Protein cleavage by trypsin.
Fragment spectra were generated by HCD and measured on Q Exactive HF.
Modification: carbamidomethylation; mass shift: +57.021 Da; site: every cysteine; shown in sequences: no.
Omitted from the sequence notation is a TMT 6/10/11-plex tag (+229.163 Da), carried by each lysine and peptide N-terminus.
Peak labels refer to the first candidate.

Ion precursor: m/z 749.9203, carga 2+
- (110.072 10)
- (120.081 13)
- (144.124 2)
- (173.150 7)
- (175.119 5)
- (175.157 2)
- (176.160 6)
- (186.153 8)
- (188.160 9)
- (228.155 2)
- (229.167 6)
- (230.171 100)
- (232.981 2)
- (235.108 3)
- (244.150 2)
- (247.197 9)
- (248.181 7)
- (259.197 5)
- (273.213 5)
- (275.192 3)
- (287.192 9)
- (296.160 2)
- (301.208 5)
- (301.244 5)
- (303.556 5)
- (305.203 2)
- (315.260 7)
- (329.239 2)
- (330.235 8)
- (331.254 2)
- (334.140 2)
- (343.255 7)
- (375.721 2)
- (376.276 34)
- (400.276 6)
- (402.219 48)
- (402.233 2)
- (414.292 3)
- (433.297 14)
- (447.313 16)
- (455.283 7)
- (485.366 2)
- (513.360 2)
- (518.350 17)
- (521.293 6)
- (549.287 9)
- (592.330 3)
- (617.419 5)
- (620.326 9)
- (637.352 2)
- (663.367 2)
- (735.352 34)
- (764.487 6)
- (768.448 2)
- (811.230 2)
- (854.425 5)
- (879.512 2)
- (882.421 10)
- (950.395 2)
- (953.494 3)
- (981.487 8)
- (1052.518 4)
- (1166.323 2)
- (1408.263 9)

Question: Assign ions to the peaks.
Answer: F immonium = 120.081; cleaved tag = 230.171; a1 = 259.197; b1 = 287.192; int DFA = 334.140; y1 = 376.276; b2 = 402.219; y2 = 447.313; y3 = 518.350; a3 = 521.293; b3 = 549.287; a4 = 592.330; y4 = 617.419; b4 = 620.326; b5 = 735.352; y5 = 764.487; a6 = 854.425; y6 = 879.512; b6 = 882.421; a7 = 953.494; b7 = 981.487; b8 = 1052.518

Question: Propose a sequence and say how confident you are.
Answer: GDFADFVAAK
Match confidence: 99%

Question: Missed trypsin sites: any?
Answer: No, none.

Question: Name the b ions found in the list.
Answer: b1, b2, b3, b4, b5, b6, b7 and b8.

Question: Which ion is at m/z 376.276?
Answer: The ion y1 accounts for m/z 376.276: the last residue (K), charge 1+.